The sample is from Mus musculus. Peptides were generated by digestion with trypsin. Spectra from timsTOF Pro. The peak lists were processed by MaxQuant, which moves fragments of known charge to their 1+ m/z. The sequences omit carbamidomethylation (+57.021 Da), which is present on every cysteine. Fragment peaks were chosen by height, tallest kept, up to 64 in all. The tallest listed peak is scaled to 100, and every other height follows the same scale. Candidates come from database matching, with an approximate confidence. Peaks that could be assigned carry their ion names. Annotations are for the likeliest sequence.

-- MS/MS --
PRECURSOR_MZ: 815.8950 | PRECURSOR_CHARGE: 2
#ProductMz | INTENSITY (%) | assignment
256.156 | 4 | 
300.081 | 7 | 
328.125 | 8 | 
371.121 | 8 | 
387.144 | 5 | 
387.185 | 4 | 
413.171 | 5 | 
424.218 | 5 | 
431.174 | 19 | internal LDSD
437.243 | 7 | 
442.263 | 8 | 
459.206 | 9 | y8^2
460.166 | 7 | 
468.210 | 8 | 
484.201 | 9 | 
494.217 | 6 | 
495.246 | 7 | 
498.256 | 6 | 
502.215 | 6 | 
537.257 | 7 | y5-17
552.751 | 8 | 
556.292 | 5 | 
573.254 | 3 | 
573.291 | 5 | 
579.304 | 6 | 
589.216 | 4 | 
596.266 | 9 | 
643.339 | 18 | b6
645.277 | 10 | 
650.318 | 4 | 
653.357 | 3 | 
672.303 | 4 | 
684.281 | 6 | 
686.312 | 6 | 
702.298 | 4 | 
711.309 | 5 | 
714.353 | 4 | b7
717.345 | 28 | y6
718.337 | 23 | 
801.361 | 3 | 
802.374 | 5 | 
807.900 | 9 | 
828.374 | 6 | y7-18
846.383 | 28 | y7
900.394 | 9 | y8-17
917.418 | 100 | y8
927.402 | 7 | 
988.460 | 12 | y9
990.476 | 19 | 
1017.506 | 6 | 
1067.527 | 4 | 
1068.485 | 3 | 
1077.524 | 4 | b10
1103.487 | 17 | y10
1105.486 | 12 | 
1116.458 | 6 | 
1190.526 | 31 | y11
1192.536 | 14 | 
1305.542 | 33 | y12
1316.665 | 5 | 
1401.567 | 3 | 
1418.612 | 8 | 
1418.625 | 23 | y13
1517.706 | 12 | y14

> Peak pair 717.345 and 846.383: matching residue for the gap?
The gap amounts to 129.038; the matching residue is glutamate (E) at residue mass 129.043.

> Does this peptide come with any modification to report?
Negative.

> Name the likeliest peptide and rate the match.
IVLDSDAAEYGGHQR, probability 0.99

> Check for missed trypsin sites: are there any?
No, none.